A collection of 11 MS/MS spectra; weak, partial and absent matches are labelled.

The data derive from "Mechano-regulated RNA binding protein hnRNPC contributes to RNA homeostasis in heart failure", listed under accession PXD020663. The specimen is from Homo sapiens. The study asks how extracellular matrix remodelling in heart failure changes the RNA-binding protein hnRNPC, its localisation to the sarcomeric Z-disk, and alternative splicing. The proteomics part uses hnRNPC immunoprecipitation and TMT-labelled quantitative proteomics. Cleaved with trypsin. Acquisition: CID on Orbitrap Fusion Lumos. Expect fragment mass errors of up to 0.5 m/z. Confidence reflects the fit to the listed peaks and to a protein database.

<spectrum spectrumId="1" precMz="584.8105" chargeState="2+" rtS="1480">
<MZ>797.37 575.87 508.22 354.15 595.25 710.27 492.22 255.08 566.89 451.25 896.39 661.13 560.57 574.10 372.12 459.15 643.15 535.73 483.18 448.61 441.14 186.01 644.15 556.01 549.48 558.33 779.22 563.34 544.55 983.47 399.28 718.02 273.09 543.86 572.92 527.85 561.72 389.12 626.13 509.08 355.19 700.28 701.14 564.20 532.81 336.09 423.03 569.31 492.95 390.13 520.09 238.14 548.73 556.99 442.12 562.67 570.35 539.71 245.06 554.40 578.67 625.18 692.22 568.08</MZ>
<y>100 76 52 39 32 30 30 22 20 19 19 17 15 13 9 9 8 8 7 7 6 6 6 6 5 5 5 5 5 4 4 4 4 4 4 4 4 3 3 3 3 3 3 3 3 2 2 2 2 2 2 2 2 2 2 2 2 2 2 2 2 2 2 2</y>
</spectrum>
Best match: NASVSDSGK[TMTpro] 0.99
Chemical formula: C41[13C]7H82N12[15N]2O19
Monoisotopic mass: 1167.6056 Da
Bonds covered: 7 of 8
Protein's organism: Homo sapiens
Peak annotations:
797.37 → y5
575.87 → p-H2O(2+)
508.22 → y2
354.15 → b4-H2O
595.25 → y3
710.27 → y4
492.22 → y7(2+)
255.08 → b3-H2O
451.25 → y1
896.39 → y6
661.13 → b7
574.10 → b6
372.12 → b4
459.15 → b5
643.15 → b7-H2O
448.61 → y6(2+)
441.14 → b5-H2O
186.01 → b2
779.22 → y5-H2O
983.47 → y7
273.09 → b3
509.08 → y2+i
700.28 → b8-H2O
245.06 → a3

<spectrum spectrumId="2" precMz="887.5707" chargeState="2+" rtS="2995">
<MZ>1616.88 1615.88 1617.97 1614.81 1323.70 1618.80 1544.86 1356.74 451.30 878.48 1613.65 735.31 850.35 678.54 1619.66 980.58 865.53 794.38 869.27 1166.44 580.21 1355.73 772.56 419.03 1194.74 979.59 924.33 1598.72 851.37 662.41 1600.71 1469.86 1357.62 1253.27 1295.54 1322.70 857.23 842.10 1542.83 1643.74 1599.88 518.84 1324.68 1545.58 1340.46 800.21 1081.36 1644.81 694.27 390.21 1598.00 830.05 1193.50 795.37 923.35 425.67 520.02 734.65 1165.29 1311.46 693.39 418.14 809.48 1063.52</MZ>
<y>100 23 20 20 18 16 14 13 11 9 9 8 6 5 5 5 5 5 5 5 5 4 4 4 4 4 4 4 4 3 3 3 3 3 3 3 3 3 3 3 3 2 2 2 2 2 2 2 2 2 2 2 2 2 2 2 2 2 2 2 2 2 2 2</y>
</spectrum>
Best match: [TMTpro]-IK[TMTpro]ETLEK[TMTpro] picked at isotope +1 0.85; other 0.15
Chemical formula: C62[13C]21H144N12[15N]6O22
Monoisotopic mass: 1772.1229 Da
Bonds covered: 6 of 6
Peak annotations:
451.30 → y1
850.35 → b2
678.54 → y6(2+)
794.38 → y4
580.21 → y2
1355.73 → y6
979.59 → b3
851.37 → b2+i
1322.70 → b6
390.21 → a1
1193.50 → b5
795.37 → y4+i
693.39 → y3
418.14 → b1
1063.52 → b4-NH3

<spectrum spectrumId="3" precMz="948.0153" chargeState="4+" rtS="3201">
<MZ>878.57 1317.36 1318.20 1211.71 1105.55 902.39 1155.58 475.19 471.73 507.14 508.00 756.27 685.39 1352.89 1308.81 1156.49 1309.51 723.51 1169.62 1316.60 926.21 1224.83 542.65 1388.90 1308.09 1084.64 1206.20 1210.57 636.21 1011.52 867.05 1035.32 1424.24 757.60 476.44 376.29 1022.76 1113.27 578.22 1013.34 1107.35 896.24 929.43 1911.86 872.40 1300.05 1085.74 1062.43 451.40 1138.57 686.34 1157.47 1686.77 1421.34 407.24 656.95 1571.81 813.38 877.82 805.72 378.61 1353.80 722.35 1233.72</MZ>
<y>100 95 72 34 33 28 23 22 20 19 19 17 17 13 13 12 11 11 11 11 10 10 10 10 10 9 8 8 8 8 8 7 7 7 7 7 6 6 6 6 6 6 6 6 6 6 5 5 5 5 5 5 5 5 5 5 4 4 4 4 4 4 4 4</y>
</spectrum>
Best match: [TMTpro]-AVPLAGEAAAPAQLQNTEK[TMTpro]QEDSHSGQK[TMTpro] picked at isotope +1 0.75; [TMTpro]-AVPLAGEAAAPAQLQN[Deamidated]TEK[TMTpro]QEDSHSGQK[TMTpro] 0.05; other 0.20
Protein's organism: Homo sapiens
Peak annotations (top candidate):
878.57 → y18(3+)
1317.36 → y18(2+)
1105.55 → y26(3+)
902.39 → y19(3+)
1155.58 → b10
475.19 → b2
471.73 → b7(2+)
507.14 → b8(2+)
756.27 → b5
685.39 → b4
1352.89 → y19(2+)
1156.49 → b10+i
723.51 → y4
1169.62 → y15(2+)
926.21 → y20(3+)
542.65 → b9(2+)
1308.09 → y18-H2O(2+)
1084.64 → b9
636.21 → y3
1011.52 → y23(3+)
1035.32 → y24(3+)
376.29 → b1
1013.34 → b8
929.43 → y6-H2O
1085.74 → b9+i
1062.43 → y7
451.40 → y1
686.34 → b4+i
1421.34 → b22(2+)
813.38 → b6

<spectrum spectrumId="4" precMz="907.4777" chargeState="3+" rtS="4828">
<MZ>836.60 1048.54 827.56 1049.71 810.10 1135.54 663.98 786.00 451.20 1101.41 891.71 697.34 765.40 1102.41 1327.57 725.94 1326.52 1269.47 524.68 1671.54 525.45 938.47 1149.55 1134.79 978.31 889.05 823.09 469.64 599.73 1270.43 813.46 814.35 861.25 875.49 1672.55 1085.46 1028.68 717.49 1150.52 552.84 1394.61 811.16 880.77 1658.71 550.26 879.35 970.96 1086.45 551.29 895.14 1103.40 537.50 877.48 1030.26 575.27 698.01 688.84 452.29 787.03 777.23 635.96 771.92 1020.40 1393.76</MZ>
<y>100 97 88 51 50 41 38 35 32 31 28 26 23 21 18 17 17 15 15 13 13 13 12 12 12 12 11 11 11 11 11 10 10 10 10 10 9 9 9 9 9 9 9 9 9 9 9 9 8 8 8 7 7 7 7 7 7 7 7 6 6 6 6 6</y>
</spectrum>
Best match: [TMTpro]-AHFYDYPAGPFTPWTNVK[TMTpro] picked at isotope +1 0.99
Chemical formula: C119[13C]14H185N25[15N]4O32
Monoisotopic mass: 2718.4092 Da
Bonds covered: 12 of 17
Protein's organism: Homo sapiens
Peak annotations:
836.60 → b12(2+)
1048.54 → y6
827.56 → b12-H2O(2+)
1049.71 → y6+i
810.10 → y12(2+)
1135.54 → b17(2+)
663.98 → b9(2+)
786.00 → b11(2+)
451.20 → y1
1101.41 → b6
891.71 → y13(2+)
697.34 → y9(2+)
765.40 → y4
1102.41 → b6+i
725.94 → y10(2+)
1326.52 → b9
1269.47 → b8
524.68 → y6(2+)
938.47 → b5
1149.55 → y7
978.31 → b14(2+)
469.64 → b5(2+)
599.73 → b7(2+)
1270.43 → b8+i
1085.46 → b16(2+)
1028.68 → b15(2+)
1150.52 → y7+i
550.26 → y2
1030.26 → y15(2+)
575.27 → y7(2+)
452.29 → y1+i
1393.76 → y9

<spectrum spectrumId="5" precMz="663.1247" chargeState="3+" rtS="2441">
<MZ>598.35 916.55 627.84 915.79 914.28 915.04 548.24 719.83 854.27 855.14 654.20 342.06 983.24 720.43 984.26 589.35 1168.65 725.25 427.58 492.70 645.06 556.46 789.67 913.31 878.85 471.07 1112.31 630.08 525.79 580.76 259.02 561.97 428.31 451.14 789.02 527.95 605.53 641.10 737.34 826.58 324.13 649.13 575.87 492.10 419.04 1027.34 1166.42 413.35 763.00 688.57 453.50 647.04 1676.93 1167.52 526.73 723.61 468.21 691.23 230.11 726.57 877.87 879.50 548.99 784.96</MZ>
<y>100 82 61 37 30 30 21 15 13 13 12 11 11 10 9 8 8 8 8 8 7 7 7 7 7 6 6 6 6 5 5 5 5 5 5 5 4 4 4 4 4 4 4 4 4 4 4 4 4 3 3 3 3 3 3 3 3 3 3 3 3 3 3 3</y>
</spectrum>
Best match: [TMTpro]-K[TMTpro]VVAK[TMTpro]PK[TMTpro] picked at isotope +1 0.60; other 0.40
Peak annotations:
548.24 → y2
719.83 → b5(2+)
451.14 → y1
737.34 → b1
575.87 → y5(2+)
419.04 → b2(2+)

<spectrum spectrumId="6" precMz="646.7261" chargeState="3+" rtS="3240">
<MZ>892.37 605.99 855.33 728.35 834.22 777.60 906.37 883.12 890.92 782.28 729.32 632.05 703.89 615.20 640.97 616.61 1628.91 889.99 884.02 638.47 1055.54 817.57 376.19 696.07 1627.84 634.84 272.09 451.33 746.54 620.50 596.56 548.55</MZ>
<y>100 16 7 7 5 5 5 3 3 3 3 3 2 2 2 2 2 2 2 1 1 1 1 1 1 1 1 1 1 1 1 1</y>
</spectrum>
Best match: [TMTpro]-AATTK[TMTpro]EPVFIPR 0.99
Chemical formula: C77[13C]14H150N18[15N]4O23
Monoisotopic mass: 1937.1595 Da
Bonds covered: 5 of 11
Protein's organism: Homo sapiens
Peak annotations:
605.99 → b6(2+)
728.35 → y6
834.22 → b10(2+)
777.60 → b9(2+)
782.28 → y11(2+)
729.32 → y6+i
703.89 → b8(2+)
640.97 → p-H2O(3+)

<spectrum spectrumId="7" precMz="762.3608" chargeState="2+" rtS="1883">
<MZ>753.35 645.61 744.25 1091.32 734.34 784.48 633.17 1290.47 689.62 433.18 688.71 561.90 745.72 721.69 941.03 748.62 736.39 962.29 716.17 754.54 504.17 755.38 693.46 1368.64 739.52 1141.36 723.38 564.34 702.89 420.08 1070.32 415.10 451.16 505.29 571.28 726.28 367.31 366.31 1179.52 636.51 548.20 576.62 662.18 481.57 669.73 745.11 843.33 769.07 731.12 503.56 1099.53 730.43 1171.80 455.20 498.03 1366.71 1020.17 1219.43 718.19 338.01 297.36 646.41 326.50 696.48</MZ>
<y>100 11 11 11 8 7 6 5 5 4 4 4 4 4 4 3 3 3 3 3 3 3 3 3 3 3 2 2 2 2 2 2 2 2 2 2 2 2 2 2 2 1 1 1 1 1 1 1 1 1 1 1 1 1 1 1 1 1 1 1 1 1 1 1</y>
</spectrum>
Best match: [TMTpro]-QAEEAEEQANT 0.98
Chemical formula: C55[13C]7H99N15[15N]2O27
Monoisotopic mass: 1522.7072 Da
Bonds covered: 4 of 10
Peak annotations:
753.35 → p-H2O(2+)
744.25 → b4-H2O
1091.32 → y10 or b7
734.34 → a4
633.17 → b3
1290.47 → b9
962.29 → b6
504.17 → b2
745.11 → b4-H2O+i

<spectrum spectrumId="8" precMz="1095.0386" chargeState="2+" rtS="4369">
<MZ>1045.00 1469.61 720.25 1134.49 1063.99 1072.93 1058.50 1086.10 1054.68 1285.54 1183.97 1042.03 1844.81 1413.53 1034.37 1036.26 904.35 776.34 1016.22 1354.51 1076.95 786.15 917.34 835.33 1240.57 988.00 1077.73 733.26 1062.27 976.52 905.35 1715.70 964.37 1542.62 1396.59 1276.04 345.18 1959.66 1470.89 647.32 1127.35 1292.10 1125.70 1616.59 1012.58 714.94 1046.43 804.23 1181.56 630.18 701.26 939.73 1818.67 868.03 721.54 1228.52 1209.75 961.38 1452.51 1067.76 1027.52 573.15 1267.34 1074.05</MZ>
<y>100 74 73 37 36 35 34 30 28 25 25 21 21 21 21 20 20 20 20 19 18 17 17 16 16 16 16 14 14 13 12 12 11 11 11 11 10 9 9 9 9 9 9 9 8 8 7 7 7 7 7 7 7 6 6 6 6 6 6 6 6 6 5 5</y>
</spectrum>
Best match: [TMTpro]-NK[Succinyl]EQGTYEDFVEGLR 0.90
Chemical formula: C89[13C]7H146N22[15N]2O34
Monoisotopic mass: 2188.0609 Da
Bonds covered: 11 of 14
Protein's organism: Homo sapiens
Peak annotations:
1469.61 → b9
720.25 → y6
1086.10 → p-H2O(2+)
1285.54 → y11
1844.81 → b12
1413.53 → y12
1034.37 → a6
904.35 → b4
776.34 → b3
1354.51 → b8
835.33 → y7
905.35 → b4+i
1715.70 → b11
964.37 → y8
1542.62 → y13
1396.59 → y12-NH3
345.18 → y3
647.32 → b2
1127.35 → y9
1616.59 → b10
630.18 → b2-NH3
1228.52 → y10
961.38 → b5
1452.51 → b9-NH3
573.15 → y5

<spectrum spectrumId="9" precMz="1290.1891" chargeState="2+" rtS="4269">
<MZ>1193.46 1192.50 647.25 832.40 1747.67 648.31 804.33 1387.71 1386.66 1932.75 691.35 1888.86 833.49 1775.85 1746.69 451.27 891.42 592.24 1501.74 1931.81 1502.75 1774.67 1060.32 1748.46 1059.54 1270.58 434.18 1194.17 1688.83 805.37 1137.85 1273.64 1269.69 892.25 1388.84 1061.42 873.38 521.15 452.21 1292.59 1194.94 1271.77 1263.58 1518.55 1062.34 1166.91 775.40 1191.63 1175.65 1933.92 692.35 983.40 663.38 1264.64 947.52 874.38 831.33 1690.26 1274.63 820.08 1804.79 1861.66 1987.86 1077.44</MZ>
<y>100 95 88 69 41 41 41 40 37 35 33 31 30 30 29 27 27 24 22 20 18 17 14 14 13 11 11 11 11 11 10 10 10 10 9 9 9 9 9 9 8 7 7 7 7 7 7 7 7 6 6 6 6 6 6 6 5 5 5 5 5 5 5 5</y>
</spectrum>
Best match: [TMTpro]-ESAVLSWDVPEN[Deamidated]DGGAPVK[TMTpro] 0.60; [TMTpro]-ESAVLSWDVPENDGGAPVK[TMTpro] picked at isotope +1 0.30
Protein's organism: Homo sapiens
Peak annotations (top candidate):
1192.50 → b8
647.25 → y3
832.40 → y6
1747.67 → b13
648.31 → y3+i
804.33 → b5
1387.71 → y11
1932.75 → b16
691.35 → b4
1888.86 → y15
833.49 → y6+i
1775.85 → y14
451.27 → y1
891.42 → b6
592.24 → b3
1059.54 → b7-H2O
1270.58 → y10-H2O
434.18 → b1
1688.83 → y13
805.37 → b5+i
1273.64 → b9-H2O
892.25 → b6+i
1388.84 → y11+i
873.38 → b6-H2O
521.15 → b2
452.21 → y1+i
1271.77 → y10-H2O+i
1263.58 → a9
775.40 → y5
1191.63 → y9
1933.92 → b16+i
692.35 → b4+i
663.38 → a4
947.52 → y7
874.38 → b6-H2O+i
1274.63 → b9-H2O+i
1804.79 → b14
1861.66 → b15
1987.86 → y16
1077.44 → b7

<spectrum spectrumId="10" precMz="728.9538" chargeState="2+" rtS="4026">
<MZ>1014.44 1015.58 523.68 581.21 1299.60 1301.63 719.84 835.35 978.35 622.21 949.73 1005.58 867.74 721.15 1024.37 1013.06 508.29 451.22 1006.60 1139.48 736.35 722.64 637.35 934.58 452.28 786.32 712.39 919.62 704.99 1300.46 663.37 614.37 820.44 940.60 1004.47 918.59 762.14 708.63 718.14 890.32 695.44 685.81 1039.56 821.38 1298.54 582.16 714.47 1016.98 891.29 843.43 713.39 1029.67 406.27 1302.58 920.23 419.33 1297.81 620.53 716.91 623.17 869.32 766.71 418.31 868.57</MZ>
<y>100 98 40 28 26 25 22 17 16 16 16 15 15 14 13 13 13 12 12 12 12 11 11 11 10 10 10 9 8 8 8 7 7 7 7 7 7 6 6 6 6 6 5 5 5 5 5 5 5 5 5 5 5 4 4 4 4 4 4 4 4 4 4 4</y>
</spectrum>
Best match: [TMTpro]-FAVVVEGK[TMTpro] 0.99
Chemical formula: C56[13C]14H115N11[15N]4O17
Monoisotopic mass: 1455.8946 Da
Bonds covered: 7 of 7
Protein's organism: Homo sapiens
Peak annotations:
719.84 → p-H2O(2+)
835.35 → y5
622.21 → b3
949.73 → b6
1005.58 → y7
508.29 → y2
451.22 → y1
736.35 → y4
637.35 → y3
934.58 → y6
820.44 → b5
623.17 → b3+i
418.31 → y5(2+)

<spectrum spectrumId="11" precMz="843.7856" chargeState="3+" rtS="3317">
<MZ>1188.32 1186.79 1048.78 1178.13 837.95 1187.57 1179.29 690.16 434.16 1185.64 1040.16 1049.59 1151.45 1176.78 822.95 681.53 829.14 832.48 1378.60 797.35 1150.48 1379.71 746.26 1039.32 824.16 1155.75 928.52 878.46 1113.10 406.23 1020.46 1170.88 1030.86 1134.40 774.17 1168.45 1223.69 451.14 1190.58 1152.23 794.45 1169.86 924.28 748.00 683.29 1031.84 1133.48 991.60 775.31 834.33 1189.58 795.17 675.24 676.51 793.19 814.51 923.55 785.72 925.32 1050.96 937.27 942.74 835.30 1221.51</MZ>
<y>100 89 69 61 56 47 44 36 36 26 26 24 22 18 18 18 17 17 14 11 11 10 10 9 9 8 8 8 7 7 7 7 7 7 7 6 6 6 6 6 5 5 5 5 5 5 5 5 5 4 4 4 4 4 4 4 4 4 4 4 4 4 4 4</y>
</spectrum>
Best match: [TMTpro]-EP[Oxidation]QVYTLPPSREEMTK[TMTpro] 0.75; other 0.25
Peak annotations:
1048.78 → y15(2+)
837.95 → p-H2O(3+)
690.16 → y9(2+)
434.16 → b1
1040.16 → b15(2+)
1151.45 → b7
1378.60 → y9
797.35 → y11(2+)
1379.71 → y9+i
746.26 → y10(2+) or a4
878.46 → y12(2+)
406.23 → a1
1020.46 → b6-H2O
1134.40 → b7-NH3
451.14 → y1
683.29 → y3
1133.48 → b7-H2O
675.24 → b3
937.27 → b5